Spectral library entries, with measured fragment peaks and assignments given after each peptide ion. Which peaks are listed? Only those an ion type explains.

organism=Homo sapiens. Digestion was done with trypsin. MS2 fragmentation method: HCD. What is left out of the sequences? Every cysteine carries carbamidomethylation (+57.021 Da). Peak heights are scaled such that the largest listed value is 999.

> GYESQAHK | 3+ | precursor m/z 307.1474
101.071 49 immonium Q
102.055 93 immonium E
110.072 261 immonium H
129.102 113 y1-H2O
130.086 101 y1-NH3
136.076 999 immonium Y
147.113 139 y1
181.109 24 internal AH-CO
193.097 699 a2
198.087 20 internal SQ-H2O
209.103 132 internal AH
216.098 35 internal SQ
221.091 39 b2
233.624 89 y4-NH3²⁺
266.161 77 y2-H2O
284.171 96 y2
285.653 80 y5²⁺
341.169 217 y6-H2O²⁺
355.209 112 y3
465.254 21 y4-H2O
466.241 75 y4-NH3
483.267 27 y4
570.299 58 y5
Certainty: very strong, 99%

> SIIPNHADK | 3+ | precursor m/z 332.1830
110.072 47 immonium H
129.103 57 y1-H2O
130.087 54 y1-NH3
147.114 73 y1
173.129 999 a2
183.150 16 internal IP-CO
184.109 16 internal PN-CO
201.124 166 b2
209.105 35 internal HA
211.145 16 internal IP
212.104 33 internal PN
252.110 41 internal NH
262.141 31 y2
292.644 24 y5²⁺
323.149 29 internal NHA
324.129 30 internal HAD
341.171 603 y6²⁺
349.164 59 internal PNH
397.713 109 y7²⁺
420.200 51 internal PNHA
438.173 22 internal NHAD
452.228 17 y4-H2O
470.238 136 y4
535.228 114 internal PNHAD
567.258 38 y5-NH3
584.281 173 y5
663.319 28 y6-H2O
664.308 76 y6-NH3
681.334 496 y6
Certainty: very strong, 99%

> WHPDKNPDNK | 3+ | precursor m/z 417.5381
110.072 162 immonium H
129.103 409 y1-H2O
130.087 84 y1-NH3
147.113 92 y1
159.092 459 immonium W
185.093 70 internal PD-CO
213.088 193 internal PD
235.120 48 internal HP
237.123 149 y4²⁺
243.146 46 y2-H2O
244.130 151 y2-NH3
261.157 536 y2
296.152 134 a2
324.147 999 b2
327.132 83 internal NPD
341.183 195 internal PDK
355.510 58 y9³⁺
376.183 113 y3
381.174 95 b6-NH3²⁺
411.861 94 parent-NH3³⁺
455.227 411 y4-H2O
455.722 93 y8-NH3²⁺
464.233 686 y8²⁺
473.238 700 y4
487.217 65 b8-NH3²⁺
523.757 40 y9-H2O²⁺
524.253 42 y9-NH3²⁺
532.761 117 y9²⁺
536.223 74 b4
570.258 46 y5-NH3
587.280 183 y5
647.298 93 b5-NH3
664.317 57 b5
667.306 199 internal PDKNPD
715.378 113 y6
813.384 44 y7-NH3
830.402 154 y7
927.458 43 y8
Certainty: very strong, 99%